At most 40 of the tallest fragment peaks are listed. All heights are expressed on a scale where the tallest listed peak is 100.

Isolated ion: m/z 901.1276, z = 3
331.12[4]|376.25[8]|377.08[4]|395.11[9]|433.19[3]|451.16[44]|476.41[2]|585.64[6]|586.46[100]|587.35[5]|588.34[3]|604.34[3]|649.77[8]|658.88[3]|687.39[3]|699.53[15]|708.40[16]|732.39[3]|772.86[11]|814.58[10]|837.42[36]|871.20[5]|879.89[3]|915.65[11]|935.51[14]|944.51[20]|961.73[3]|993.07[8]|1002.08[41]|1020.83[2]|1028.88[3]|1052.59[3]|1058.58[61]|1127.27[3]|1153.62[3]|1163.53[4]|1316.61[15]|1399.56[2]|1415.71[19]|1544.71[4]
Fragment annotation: [(376.25, "y1 +K[TMT6plex]"), (586.46, "y3 +PI"), (699.53, "y4 +L"), (814.58, "y5 +D"), (915.65, "y6 +T"), (1028.88, "y7 +I"), (476.41, "b2 +[TMT6plex]-M[Oxidation]V"), (604.34, "b3 +Q"), (732.39, "b4 +Q"), (1052.59, "b6 +C[Carbamidomethyl]C[Carbamidomethyl]"), (1153.62, "b7 +T"), (1316.61, "b8 +Y"), (658.88, "b8^2"), (1415.71, "b9 +V"), (708.40, "b9^2"), (1544.71, "b10 +E"), (772.86, "b10^2"), (837.42, "b11^2 +E"), (944.51, "b13^2 +IT"), (1002.08, "b14^2 +D"), (1058.58, "b15^2 +L"), (935.51, "b13-18^2"), (993.07, "b14-18^2")]
Peptide: [TMT6plex]-M[Oxidation]VQQC[Carbamidomethyl]C[Carbamidomethyl]TYVEEITDLPIK[TMT6plex] (confidence 99%)
Formula: C111[13C]8H195N25[15N]2O37S3; Monoisotopic mass: 2700.3578 Da; Mass error: +1.2 ppm; Intensity explained: 79%; Bonds covered: 14 of 17; Species: Homo sapiens; Order not shown by the fragments: M1-V2, P16-I17

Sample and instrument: Sample species: Homo sapiens. Sample conditions: run type: fraction series; strain: Jurkat; material: cells; health: T-cell acute lymphoblastic leukemia cell line; time: 4 hours; tmt channels: vehicle (DMSO) x3, ALV1 1 µM, ALV2 1 µM; fraction: 8. The protease here was trypsin. Setup: Orbitrap Fusion Lumos, CID. Low-resolution MS/MS; allow 0.5 m/z on fragment masses.